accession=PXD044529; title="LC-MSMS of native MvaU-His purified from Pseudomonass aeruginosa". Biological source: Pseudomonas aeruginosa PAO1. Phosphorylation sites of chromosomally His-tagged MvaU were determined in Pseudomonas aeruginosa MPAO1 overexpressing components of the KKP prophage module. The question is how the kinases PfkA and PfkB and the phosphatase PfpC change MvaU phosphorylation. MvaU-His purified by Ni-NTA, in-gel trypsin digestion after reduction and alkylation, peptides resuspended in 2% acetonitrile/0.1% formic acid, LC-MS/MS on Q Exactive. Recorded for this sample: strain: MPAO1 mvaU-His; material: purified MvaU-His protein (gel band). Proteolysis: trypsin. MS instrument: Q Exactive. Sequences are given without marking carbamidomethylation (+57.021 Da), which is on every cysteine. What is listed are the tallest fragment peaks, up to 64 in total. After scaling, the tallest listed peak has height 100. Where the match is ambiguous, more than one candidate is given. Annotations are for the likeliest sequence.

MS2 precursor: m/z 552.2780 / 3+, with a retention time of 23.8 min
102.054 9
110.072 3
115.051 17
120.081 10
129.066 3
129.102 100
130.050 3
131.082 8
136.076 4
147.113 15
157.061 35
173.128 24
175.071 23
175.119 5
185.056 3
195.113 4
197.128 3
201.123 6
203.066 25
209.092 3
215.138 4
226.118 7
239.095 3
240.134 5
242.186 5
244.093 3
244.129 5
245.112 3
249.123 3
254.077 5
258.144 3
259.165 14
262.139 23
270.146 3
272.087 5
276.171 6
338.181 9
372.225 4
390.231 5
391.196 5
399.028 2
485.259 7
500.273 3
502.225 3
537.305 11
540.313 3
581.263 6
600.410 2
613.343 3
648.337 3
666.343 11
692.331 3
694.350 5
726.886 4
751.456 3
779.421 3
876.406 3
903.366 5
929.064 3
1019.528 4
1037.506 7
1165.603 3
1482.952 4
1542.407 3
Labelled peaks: 147.113: y1 | 262.139: y2 | 390.231: y3 | 537.305: y4 | 666.343: y5 | 779.421: y6 | 1037.506: y8 | 1165.603: y9 | 726.886: y12^2 | 203.066: b2 | 876.406: b8 | 129.102: y1-H2O | 244.129: y2-H2O | 245.112: y2-NH3 | 372.225: y3-H2O | 648.337: y5-H2O | 185.056: b2-H2O | 272.087: b3-H2O | 175.071: a2 | 391.196: internal FKD | 500.273: internal LKQ[Deamidated]E | 102.054: imm E | 120.081: imm F
ID: SDSSLKQ[Deamidated]ELEFKDK 0.98
Modified residues: deamidation on Q7; Elemental formula: C71H115N17O28; Share of listed intensity explained: 54%; Organism: Pseudomonas aeruginosa